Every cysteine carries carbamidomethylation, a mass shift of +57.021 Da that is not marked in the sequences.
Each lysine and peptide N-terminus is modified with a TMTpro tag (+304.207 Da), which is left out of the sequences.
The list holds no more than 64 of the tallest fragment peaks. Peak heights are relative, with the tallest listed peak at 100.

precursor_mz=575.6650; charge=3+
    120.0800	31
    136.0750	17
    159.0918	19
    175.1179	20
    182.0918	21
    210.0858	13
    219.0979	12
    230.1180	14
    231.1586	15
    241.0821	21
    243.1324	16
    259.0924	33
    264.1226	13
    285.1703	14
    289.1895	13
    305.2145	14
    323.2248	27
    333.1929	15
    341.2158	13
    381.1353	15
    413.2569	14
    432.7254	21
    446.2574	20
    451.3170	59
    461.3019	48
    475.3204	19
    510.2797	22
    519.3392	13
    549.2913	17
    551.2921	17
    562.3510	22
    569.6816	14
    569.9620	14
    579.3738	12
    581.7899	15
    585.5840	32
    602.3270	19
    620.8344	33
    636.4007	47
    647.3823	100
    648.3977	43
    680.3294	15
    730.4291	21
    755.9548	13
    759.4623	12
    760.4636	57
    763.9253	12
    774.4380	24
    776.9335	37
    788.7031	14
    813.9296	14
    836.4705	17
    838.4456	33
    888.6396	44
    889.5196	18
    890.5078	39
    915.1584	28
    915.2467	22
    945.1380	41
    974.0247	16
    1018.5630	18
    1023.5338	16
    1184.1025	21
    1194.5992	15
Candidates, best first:
#1 GVWLEEAGQK: confident, 99%
PTMs: only the fixed ones | Chemical formula: C66[13C]14H127N15[15N]4O22 | Monoisotopic mass: 1723.9754 Da | Share of listed intensity explained: 29% | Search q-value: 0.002 | Protein match: Plectin (PLEC, Q15149) | Residues: 3165-3174 | Protein's organism: Homo sapiens | Neutral mass: 1723.973 Da | Termini: one end was not made by the enzyme | Order not fixed by the main ion series: G1-V2
Peak identities:
m/z 451.32: y1+
m/z 579.37: y2+
m/z 636.40: y3+
m/z 836.47: y5+
m/z 461.30: b2+
m/z 647.38: b3+
m/z 760.46: b4+
m/z 889.52: b5+
m/z 1018.56: b6+
m/z 562.35: y2-NH3+
m/z 159.09: Imm-W
m/z 305.21: intact tag

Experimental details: The sample material stems from Homo sapiens. The sample: run type: fraction series; material: spinal cord tissue; extract: high-pH reversed-phase peptide fraction; fraction: 86. Cleavage enzyme: trypsin. Tandem mass spectra were obtained on Orbitrap Astral by means of HCD fragmentation.